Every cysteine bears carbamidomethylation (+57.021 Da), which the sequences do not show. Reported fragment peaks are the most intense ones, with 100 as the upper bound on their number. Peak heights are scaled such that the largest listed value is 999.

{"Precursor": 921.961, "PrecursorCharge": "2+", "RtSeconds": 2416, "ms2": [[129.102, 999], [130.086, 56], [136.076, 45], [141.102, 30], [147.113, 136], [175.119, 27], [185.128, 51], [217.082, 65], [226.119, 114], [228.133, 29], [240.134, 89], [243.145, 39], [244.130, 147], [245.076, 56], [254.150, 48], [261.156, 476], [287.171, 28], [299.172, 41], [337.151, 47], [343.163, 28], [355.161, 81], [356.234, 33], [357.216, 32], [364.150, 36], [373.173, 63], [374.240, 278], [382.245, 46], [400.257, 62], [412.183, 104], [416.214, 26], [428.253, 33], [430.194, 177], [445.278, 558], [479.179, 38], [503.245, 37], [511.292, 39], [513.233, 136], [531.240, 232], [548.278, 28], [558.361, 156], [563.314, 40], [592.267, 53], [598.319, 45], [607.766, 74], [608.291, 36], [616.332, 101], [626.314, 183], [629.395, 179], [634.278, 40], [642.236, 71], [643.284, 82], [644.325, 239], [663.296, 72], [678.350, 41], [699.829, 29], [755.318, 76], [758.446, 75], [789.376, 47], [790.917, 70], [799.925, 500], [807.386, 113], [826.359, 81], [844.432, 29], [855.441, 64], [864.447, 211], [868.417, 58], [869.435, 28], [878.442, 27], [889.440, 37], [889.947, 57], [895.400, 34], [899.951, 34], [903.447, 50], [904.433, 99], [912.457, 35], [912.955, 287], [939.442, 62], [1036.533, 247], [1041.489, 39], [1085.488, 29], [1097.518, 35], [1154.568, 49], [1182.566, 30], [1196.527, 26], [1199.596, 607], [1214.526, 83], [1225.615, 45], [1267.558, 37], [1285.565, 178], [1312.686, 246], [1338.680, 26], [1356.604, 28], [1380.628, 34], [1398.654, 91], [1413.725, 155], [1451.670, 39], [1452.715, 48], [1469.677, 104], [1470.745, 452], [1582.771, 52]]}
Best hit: DEKGTIYDYEAIALNK (very high)
PTMs: none | Formula: C82H127N19O29 | Calculated monoisotopic mass: 1841.9047 Da | Precursor neutral mass: 1841.907 Da | Residues the ladder does not order: D8-Y9
Explained peaks:
- y1-H2O, 129.10
- y10, 1199.60
- y4, 445.28
- y14++, 799.93
- y2, 261.16
- y13, 1470.75
- prec-H2O++, 912.96
- y3, 374.24
- y9, 1036.53
- y11, 1312.69
- b6, 644.33
- b5, 531.24
- y15++, 864.45
- b6-H2O, 626.31
- y6, 629.40
- b11, 1285.57
- b4, 430.19
- y5, 558.36
- y12, 1413.73
- y2-NH3, 244.13
- y1, 147.11
- b5-H2O, 513.23
- b7, 807.39
- b4-H2O, 412.18
- b13, 1469.68
- a6, 616.33
- b12, 1398.65
- b10, 1214.53
- b11++, 643.28
- b3-H2O, 355.16
- y7, 758.45
- b10++, 607.77
- y14-H2O++, 790.92
- a2, 217.08
- y15-H2O++, 855.44
- b3, 373.17
- int. KGTI, 400.26
- y1-NH3, 130.09
- b2, 245.08
- b14, 1582.77
- int. AI, 185.13
- b7-H2O, 789.38
- imm Y, 136.08
- int. ALN, 299.17
- b11-H2O++, 634.28
- b13-H2O, 1451.67
- y2-H2O, 243.15
- int. DYEA, 479.18
- b11-H2O, 1267.56
- a5, 503.25
- int. YEA, 364.15
- b12-H2O, 1380.63
- y4-NH3, 428.25
- y3-NH3, 357.22
- y10-NH3, 1182.57
- b12++, 699.83
- int. LN, 228.13
- b9, 1085.49
- int. KGT, 287.17
- int. EKGT, 416.21
- b10-H2O, 1196.53

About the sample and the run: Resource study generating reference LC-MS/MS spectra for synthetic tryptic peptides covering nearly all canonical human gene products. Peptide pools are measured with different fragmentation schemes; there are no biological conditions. The sample: run type: standard. Precursor fragmentation: HCD. Sample: chemically synthesised peptides.